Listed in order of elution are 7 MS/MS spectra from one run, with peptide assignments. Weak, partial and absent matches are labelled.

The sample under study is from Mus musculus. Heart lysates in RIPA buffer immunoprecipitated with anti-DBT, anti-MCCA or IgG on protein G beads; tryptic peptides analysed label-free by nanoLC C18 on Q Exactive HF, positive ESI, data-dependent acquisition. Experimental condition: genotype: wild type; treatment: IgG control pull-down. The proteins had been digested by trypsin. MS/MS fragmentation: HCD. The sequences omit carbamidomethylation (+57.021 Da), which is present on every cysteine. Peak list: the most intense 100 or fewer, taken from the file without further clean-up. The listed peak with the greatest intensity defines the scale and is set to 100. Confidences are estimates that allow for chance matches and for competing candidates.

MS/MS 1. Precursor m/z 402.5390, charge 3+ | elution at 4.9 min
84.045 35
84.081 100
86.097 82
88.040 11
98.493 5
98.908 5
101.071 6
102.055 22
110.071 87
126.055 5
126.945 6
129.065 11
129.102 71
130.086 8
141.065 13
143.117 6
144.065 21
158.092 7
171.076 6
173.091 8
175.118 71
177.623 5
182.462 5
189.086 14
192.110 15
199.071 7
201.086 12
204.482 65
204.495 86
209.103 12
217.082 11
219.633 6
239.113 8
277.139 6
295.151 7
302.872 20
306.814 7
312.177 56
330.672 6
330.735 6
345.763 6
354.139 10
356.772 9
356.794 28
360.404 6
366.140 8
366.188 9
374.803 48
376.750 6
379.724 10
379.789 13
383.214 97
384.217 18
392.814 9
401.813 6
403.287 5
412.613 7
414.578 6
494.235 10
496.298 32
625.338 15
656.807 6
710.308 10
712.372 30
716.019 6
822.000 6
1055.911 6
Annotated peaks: 84.045 E-H2O immonium; 84.081 K-NH3 immonium; 86.097 L/I immonium; 102.055 E immonium; 110.071 H immonium; 158.092 y(1)-NH3; 175.118 y(1); 189.086 internal SE-CO; 192.110 y(3)++; 199.071 internal SE-H2O; 201.086 a(2); 209.103 internal AH; 217.082 internal SE; 295.151 y(2)-NH3; 312.177 y(2); 366.140 b(3); 366.188 y(3)-NH3; 383.214 y(3); 384.217 y(3) isotope; 494.235 b(4); 496.298 y(4); 625.338 y(5); 710.308 b(6); 712.372 y(6)
Candidate peptides:
  (+27.99)-EAHKSEIAHR	35%
  EAHK(+27.99)SEIAHR	30%
  something else	35%

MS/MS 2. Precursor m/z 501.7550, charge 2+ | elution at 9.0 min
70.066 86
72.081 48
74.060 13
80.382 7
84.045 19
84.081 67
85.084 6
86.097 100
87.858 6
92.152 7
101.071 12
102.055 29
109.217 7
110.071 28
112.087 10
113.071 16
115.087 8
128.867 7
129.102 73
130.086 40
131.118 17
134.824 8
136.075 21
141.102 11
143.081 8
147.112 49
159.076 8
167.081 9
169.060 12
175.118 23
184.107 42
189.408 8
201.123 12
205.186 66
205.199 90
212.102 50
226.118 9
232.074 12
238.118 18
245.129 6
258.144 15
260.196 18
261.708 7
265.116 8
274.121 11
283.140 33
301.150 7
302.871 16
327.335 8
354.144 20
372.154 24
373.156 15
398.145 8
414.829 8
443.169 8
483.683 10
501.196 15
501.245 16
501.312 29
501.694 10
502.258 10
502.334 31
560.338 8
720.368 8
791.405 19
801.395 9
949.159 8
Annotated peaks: 70.066 a(1); 72.081 V immonium; 84.081 K-NH3 immonium; 85.084 K-NH3 immonium isotope; 86.097 L/I immonium; 129.102 y(1)-H2O; 130.086 y(1)-NH3; 147.112 y(1); 184.107 a(2); 212.102 b(2); 260.196 y(2); 283.140 b(3); 301.150 internal NSV; 443.169 b(4); 560.338 y(5); 720.368 y(6); 791.405 y(7)
Candidate peptides:
  (+26.02)-ANACNSVIK	90%
Mass error: -1.0 ppm | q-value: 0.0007

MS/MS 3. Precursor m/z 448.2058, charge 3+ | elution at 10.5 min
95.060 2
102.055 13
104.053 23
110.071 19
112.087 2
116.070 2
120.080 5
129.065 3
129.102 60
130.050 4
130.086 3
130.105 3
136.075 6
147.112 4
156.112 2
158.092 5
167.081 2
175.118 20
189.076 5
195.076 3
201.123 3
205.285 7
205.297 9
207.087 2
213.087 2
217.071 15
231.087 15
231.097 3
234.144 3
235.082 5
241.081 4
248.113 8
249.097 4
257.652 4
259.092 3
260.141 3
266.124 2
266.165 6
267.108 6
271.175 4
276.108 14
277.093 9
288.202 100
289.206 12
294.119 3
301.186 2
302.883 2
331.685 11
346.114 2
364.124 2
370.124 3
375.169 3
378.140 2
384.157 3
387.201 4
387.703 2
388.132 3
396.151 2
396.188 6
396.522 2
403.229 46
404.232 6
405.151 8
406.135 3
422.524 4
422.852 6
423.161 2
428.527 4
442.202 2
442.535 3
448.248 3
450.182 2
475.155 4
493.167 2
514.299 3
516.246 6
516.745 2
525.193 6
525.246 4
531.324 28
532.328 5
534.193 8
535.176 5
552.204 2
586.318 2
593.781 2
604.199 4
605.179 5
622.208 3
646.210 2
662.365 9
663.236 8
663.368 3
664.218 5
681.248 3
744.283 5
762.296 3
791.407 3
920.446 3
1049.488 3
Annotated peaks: 102.055 E immonium; 104.053 M immonium; 110.071 H immonium; 112.087 R-NH3 immonium; 129.065 a(1); 158.092 y(1)-NH3; 175.118 y(1); 231.097 internal EE-CO; 241.081 internal EE-H2O; 249.097 internal HE-H2O; 257.652 y(4)-NH3++; 259.092 internal EE; 260.141 internal MK; 266.124 a(2); 266.165 y(4)++; 267.108 internal HE; 271.175 y(2)-NH3; 276.108 b(2)-H2O; 277.093 b(2)-NH3; 288.202 y(2); 289.206 y(2) isotope; 294.119 b(2); 331.685 y(5)++; 370.124 internal EEE-H2O; 375.169 internal MKD; 378.140 internal HEE-H2O; 387.201 y(6)-H2O++; 387.703 y(6)-H2O++ isotope; 388.132 internal EEE; 396.151 internal HEE; 396.188 y(9)+++; 396.522 y(9)+++ isotope; 403.229 y(3); 404.232 y(3) isotope; 405.151 b(3)-H2O; 406.135 b(3)-NH3; 423.161 b(3); 442.202 prec-H2O+++; 442.535 prec-H2O+++ isotope; 514.299 y(4)-NH3; 516.246 y(8)-H2O++; 516.745 y(8)-H2O++ isotope; 525.193 internal HEEE; 525.246 y(8)++; 531.324 y(4); 532.328 y(4) isotope; 534.193 b(4)-H2O; 535.176 b(4)-NH3; 552.204 b(4); 593.781 y(9)++; 662.365 y(5); 663.236 b(5)-H2O; 663.368 y(5) isotope; 664.218 b(5)-NH3; 681.248 b(5); 791.407 y(6); 920.446 y(7); 1049.488 y(8)
Candidate peptides:
  (+42.01)-NHEEEMKDLR	90%
Chemical formula: C54H87N17O21S | Mass error: -2.0 ppm | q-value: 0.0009

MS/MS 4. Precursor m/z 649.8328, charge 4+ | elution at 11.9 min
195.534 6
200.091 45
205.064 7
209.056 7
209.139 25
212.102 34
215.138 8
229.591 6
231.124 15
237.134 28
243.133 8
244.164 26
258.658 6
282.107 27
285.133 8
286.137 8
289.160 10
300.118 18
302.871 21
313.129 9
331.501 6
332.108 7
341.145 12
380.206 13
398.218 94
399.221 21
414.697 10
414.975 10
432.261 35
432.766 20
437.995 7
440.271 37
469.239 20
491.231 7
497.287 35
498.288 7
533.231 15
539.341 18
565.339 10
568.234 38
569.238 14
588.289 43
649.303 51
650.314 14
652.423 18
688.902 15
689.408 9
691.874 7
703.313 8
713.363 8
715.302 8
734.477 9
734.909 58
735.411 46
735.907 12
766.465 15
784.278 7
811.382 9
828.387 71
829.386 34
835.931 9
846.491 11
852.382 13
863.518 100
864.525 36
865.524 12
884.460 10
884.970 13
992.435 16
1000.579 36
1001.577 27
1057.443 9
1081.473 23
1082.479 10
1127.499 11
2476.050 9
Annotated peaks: 209.139 internal HV-CO; 212.102 internal PN; 237.134 internal HV; 282.107 internal DPS-H2O; 285.133 internal FH; 300.118 internal DPS; 332.108 internal SED; 341.145 internal PNE; 380.206 b(3)-H2O; 398.218 b(3); 399.221 b(3) isotope; 414.697 b(7)++; 432.261 y(7)++; 432.766 y(7)++ isotope; 440.271 y(3); 469.239 internal PNEK; 497.287 b(4); 498.288 b(4) isotope; 539.341 y(4); 652.423 y(5); 689.408 internal PNLVHK; 713.363 b(6); 734.909 y(12)++; 735.411 y(12)++ isotope; 735.907 y(12)++ 2nd isotope; 766.465 y(6); 828.387 b(7); 829.386 b(7) isotope; 835.931 y(14)++; 846.491 y(7)-NH3; 863.518 y(7); 864.525 y(7) isotope; 865.524 y(7) 2nd isotope; 884.460 y(15)++; 1000.579 y(8); 1001.577 y(8) isotope; 1127.499 b(10)
Candidate peptides:
  LFHVSEDPSDPNEKHPNLVHKR selected as M+1	99%
Chemical formula: C114H175N35O35 | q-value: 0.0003

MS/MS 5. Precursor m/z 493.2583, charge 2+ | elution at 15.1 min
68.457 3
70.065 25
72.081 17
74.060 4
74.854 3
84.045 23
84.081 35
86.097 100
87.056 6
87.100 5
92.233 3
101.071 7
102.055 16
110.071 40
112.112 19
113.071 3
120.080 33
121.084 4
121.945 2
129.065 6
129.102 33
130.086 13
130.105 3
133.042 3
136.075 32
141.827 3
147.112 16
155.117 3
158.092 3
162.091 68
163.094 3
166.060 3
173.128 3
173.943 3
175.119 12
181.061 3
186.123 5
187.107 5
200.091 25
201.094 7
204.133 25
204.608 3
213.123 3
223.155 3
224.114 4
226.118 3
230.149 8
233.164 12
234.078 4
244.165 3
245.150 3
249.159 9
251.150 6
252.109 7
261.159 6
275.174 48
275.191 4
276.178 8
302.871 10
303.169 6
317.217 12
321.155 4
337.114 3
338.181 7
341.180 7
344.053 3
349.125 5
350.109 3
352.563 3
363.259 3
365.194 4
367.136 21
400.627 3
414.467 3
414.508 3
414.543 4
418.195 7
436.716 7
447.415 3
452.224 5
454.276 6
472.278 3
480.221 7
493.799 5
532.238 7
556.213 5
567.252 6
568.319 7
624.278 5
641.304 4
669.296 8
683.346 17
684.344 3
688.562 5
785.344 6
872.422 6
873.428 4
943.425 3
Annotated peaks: none
Candidate peptides: unknown

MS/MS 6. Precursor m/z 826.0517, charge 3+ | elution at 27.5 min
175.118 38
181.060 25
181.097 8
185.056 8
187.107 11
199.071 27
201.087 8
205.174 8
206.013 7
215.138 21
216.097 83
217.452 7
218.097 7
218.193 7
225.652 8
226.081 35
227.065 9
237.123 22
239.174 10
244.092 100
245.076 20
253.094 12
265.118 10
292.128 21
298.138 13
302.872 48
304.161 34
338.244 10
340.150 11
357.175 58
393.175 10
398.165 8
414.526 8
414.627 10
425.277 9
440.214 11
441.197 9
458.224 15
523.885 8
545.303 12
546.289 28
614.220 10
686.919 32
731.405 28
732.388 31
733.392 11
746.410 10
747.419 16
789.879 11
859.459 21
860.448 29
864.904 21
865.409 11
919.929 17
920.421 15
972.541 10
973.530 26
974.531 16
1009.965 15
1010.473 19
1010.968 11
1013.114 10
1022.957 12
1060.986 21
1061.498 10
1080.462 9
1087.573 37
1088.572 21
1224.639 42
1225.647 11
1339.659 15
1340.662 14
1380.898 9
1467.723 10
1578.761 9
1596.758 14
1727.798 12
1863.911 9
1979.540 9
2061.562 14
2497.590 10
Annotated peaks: 175.118 y(1); 187.107 internal SV; 215.138 internal LT; 216.097 a(2); 226.081 b(2)-H2O; 227.065 b(2)-NH3; 237.123 internal TY-CO; 244.092 b(2); 253.094 internal DH; 265.118 internal TY; 292.128 internal YQ; 304.161 y(2); 340.150 b(3)-NH3; 357.175 b(3); 393.175 internal TYQ; 440.214 b(4)-H2O; 441.197 b(4)-NH3; 458.224 b(4); 545.303 y(4); 731.405 y(6); 789.879 y(13)-H2O++; 860.448 y(7); 973.530 y(8); 974.531 y(8) isotope; 1009.965 y(16)++; 1010.473 y(16)++ isotope; 1010.968 y(16)++ 2nd isotope; 1022.957 b(17)++; 1087.573 y(9); 1088.572 y(9) isotope; 1224.639 y(10); 1225.647 y(10) isotope; 1339.659 y(11); 1340.662 y(11) isotope; 1467.723 y(12); 1578.761 y(13)-H2O; 1596.758 y(13); 1727.798 y(14)
Candidate peptides:
  NELTYQMEQDHNLQ(+0.98)SVLQER	45%
  NELTYQMEQDHNLQSVLQ(+0.98)ER	40%
  NELTYQMEQDHN(+0.98)LQSVLQER	10%

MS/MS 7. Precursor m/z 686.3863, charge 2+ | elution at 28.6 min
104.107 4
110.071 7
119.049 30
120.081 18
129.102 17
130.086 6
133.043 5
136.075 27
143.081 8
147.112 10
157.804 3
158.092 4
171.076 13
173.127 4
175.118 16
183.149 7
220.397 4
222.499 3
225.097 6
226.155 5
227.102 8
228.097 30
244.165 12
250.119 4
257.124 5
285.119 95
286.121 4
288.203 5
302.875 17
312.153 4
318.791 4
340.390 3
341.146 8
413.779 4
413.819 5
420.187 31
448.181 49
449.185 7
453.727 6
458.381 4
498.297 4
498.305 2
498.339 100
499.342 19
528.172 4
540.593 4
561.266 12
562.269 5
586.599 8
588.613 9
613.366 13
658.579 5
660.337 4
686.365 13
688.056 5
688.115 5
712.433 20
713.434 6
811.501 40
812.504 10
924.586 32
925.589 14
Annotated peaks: 136.075 Y immonium; 143.081 a(2); 158.092 y(1)-NH3; 171.076 b(2); 175.118 y(1); 228.097 b(3); 257.124 a(4); 285.119 b(4); 286.121 b(4) isotope; 288.203 y(2); 312.153 internal VDP; 420.187 a(5); 448.181 b(5); 449.185 b(5) isotope; 498.339 y(4); 499.342 y(4) isotope; 561.266 b(6); 562.269 b(6) isotope; 613.366 y(5); 660.337 b(7); 712.433 y(6); 713.434 y(6) isotope; 811.501 y(7); 812.504 y(7) isotope; 924.586 y(8); 925.589 y(8) isotope
Candidate peptides:
  (+26.02)-SGGGYIVVDPILR	90%
Mass error: +1.6 ppm | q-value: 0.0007